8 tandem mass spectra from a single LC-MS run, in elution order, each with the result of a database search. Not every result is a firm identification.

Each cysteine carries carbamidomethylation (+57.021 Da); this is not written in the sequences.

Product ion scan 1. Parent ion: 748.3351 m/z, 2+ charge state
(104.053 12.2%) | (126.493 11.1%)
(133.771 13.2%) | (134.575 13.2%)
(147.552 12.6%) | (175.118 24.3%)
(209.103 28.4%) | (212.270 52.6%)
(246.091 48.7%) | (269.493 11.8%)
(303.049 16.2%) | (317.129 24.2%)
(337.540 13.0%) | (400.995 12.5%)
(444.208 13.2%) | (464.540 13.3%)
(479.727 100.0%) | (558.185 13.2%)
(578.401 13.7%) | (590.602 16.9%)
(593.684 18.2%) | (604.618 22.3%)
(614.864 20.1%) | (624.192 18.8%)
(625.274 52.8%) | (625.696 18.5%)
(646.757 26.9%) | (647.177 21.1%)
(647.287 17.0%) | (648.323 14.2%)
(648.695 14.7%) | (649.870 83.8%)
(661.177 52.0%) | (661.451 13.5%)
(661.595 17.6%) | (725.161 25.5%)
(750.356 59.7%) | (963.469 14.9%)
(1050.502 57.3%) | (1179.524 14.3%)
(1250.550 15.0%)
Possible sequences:
1. MNAESGACEDKKR (confidence 0.90)
Order taken from the database: M1-N2, G6-K12
Marked peaks: 1050.502 y9 | 246.091 b2 | 175.118 y1 | 317.129 b3 | 963.469 y8 | 104.053 immonium M

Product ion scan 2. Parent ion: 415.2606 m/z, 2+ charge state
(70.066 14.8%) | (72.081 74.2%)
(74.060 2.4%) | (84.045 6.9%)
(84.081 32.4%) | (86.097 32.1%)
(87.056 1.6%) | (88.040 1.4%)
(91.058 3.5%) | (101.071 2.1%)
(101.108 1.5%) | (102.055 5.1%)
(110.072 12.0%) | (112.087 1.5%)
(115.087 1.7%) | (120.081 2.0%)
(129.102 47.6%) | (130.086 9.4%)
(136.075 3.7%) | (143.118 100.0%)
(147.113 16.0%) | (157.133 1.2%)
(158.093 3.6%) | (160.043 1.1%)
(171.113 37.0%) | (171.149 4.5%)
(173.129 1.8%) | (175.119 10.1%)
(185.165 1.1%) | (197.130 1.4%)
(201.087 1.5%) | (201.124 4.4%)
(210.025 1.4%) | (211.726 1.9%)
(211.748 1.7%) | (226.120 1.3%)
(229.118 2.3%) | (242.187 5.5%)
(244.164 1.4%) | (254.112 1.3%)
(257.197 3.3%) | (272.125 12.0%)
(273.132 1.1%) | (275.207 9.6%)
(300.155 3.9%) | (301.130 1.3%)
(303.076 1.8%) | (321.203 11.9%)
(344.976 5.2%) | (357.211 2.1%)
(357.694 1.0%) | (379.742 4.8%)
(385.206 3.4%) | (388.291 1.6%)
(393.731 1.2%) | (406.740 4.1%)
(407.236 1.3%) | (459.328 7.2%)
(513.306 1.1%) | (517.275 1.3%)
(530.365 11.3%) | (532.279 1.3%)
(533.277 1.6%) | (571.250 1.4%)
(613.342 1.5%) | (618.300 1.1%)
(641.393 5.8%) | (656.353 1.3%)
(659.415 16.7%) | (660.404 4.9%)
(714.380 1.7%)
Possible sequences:
1. AVEAALKK (confidence 0.95)
Order taken from the database: none
Marked peaks: 143.118 a2 | 72.081 immonium V | 129.102 y1-H2O | 171.113 b2 | 84.081 immonium K-NH3 | 86.097 immonium L/I | 147.113 y1 | 272.125 internal-EAA | 321.203 y6-H2O^2 | 530.365 y5 | 275.207 y2 | 130.086 y1-NH3 | 459.328 y4 | 84.045 immonium E-H2O | 641.393 y6-H2O | 242.187 internal-LK | 102.055 immonium E | 379.742 y7^2 | 201.124 internal-VE-CO | 300.155 b3 | 385.206 internal-EAAL | 257.197 y2-H2O | 229.118 internal-VE | 388.291 y3 | 101.108 immonium K | 201.087 internal-EA | 254.112 internal-EAA-H2O

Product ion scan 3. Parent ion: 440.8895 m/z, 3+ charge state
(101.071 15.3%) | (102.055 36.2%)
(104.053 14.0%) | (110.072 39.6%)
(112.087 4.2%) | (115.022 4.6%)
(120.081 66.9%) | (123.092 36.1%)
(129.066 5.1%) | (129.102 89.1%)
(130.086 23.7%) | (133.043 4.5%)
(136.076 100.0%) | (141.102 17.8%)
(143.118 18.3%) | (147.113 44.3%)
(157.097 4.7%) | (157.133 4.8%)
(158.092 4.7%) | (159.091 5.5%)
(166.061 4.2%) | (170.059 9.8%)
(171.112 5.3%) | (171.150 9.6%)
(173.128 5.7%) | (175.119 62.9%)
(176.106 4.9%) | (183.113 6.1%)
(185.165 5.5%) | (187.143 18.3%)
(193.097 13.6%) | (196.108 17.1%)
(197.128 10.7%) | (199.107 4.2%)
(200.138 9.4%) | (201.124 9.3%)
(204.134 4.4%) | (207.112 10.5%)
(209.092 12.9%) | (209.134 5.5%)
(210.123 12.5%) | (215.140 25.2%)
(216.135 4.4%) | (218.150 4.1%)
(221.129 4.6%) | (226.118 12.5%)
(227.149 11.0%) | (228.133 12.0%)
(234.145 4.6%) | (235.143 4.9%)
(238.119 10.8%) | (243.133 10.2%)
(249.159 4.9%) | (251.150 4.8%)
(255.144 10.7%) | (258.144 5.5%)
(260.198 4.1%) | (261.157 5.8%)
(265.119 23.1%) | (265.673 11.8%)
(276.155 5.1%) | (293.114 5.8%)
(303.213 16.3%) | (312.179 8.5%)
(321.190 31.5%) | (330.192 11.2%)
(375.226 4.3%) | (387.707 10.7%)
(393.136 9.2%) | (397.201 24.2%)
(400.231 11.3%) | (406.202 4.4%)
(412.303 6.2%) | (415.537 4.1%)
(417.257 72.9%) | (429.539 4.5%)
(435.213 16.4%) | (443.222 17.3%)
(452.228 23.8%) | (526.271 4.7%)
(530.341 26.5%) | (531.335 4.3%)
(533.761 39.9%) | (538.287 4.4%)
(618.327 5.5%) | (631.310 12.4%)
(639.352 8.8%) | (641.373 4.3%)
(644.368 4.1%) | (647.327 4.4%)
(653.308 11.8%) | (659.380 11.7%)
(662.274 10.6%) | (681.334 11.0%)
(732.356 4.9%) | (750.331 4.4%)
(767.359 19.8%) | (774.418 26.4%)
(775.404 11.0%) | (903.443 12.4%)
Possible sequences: unknown

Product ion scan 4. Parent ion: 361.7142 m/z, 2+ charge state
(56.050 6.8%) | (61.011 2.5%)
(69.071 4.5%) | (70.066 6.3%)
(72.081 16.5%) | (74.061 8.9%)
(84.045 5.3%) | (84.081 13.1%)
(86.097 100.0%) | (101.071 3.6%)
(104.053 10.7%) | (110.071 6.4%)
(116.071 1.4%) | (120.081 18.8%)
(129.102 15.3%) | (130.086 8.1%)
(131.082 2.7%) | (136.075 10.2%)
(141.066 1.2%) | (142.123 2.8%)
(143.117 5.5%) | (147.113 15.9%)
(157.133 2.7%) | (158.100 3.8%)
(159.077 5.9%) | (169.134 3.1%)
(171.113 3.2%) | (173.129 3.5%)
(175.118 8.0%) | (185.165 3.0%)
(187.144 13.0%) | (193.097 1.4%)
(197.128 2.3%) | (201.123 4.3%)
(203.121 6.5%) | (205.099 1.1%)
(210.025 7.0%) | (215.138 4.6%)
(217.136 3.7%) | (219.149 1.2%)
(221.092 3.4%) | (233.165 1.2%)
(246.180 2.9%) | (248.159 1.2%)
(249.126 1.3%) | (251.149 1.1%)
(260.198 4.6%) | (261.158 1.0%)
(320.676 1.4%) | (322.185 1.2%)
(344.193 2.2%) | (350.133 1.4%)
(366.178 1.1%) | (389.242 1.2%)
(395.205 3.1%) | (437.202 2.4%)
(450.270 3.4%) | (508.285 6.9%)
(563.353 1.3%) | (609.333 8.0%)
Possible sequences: none found

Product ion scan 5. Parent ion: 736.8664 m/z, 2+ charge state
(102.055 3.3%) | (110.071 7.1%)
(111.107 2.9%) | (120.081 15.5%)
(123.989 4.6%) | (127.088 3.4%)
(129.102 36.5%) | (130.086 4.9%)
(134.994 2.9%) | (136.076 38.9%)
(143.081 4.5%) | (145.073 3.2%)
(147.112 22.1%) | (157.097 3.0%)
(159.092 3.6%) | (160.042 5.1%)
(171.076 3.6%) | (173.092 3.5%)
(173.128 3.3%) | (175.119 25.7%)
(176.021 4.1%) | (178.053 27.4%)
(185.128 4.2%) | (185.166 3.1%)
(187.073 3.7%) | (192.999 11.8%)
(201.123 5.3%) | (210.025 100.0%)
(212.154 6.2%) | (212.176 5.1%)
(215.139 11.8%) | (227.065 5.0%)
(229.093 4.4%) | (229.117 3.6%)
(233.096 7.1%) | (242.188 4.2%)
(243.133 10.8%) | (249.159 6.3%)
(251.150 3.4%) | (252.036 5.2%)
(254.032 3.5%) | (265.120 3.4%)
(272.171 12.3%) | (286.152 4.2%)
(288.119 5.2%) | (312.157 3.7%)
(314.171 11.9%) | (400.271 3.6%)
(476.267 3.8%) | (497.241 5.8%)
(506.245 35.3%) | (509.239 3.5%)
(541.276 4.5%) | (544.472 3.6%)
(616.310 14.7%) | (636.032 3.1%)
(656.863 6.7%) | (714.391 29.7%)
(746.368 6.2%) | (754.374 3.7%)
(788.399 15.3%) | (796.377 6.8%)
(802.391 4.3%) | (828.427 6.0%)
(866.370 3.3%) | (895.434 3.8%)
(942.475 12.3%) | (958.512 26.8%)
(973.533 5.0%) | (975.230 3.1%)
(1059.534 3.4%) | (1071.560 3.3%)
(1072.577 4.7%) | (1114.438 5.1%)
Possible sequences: unknown

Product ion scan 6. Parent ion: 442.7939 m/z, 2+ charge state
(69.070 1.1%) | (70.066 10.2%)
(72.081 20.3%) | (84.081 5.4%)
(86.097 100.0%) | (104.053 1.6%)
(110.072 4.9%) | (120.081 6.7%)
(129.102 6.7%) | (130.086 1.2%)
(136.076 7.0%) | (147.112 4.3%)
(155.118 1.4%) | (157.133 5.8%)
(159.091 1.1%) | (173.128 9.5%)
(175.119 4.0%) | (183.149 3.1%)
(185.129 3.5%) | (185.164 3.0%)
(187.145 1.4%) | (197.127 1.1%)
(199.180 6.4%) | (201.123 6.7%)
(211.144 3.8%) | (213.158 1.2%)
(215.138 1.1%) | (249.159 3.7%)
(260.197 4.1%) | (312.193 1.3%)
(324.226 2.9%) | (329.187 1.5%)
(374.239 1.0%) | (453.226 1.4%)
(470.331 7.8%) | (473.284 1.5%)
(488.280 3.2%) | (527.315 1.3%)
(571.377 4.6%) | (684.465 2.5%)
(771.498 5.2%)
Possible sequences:
1. LSITPILK (confidence 0.95)
Order taken from the database: P5-I6
Marked peaks: 86.097 immonium L/I | 70.066 immonium P | 173.128 a2 | 470.331 y4 | 129.102 y1-H2O | 201.123 b2 | 84.081 immonium K-NH3 | 771.498 y7 | 571.377 y5 | 147.112 y1 | 260.197 y2 | 211.144 internal-PI | 183.149 internal-PI-CO | 324.226 internal-PIL | 684.465 y6 | 187.145 internal-IT-CO | 312.193 internal-ITP | 130.086 y1-NH3 | 215.138 internal-IT | 197.127 internal-IT-H2O

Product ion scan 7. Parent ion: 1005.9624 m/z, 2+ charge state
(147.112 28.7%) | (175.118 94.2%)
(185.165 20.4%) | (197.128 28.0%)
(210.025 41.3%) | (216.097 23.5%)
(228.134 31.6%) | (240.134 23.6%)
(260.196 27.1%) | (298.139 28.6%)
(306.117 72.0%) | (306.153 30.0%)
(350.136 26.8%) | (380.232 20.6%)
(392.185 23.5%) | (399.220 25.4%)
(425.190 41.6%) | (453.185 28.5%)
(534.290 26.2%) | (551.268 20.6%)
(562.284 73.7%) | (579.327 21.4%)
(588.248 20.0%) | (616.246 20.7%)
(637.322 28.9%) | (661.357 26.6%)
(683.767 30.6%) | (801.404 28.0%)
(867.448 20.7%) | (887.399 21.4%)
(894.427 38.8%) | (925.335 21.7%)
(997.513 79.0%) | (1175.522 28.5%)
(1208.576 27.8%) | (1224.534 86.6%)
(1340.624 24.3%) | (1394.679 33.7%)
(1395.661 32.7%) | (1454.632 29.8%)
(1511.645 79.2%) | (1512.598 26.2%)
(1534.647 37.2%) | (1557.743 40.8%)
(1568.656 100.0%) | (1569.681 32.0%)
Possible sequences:
1. INSGAGGTESQDWASMLMR (confidence 0.90)
Order taken from the database: I1-N2, S3-A5, T8-E9, S10-D12, W13-A14, S15-L17
Marked peaks: 1568.656 y14 | 175.118 y1 | 1224.534 y10 | 1511.645 y13 | 894.427 y7 | 228.134 b2 | 306.153 y2 | 1454.632 y12 | 637.322 y5 | 298.139 b3-NH3 | 216.097 internal-SGA

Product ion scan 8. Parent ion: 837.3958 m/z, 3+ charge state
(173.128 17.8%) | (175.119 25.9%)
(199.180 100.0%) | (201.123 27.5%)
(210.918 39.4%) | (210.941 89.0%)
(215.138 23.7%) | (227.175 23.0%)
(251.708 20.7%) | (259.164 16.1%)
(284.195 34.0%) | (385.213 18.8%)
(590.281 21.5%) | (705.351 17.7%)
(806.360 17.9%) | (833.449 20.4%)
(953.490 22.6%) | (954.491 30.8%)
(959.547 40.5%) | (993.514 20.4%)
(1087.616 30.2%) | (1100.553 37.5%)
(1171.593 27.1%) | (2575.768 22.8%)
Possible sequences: no peptide assigned

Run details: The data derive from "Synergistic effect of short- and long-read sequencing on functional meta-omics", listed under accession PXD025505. The study compares short-read, long-read and hybrid metagenomic assemblies for gene and protein prediction. For one human fecal sample from a healthy volunteer, metatranscriptomic and metaproteomic data were used to check the metagenome-based protein predictions. The single metaproteomic run is searched against the predicted protein databases. Sample details: organism: human gut metagenome; material: feces; clinical group: healthy; extract: protein fraction from sequential DNA/RNA/protein extraction, in-gel tryptic digest. Cleavage enzyme: trypsin. Mass spectrometer: Q Exactive HF.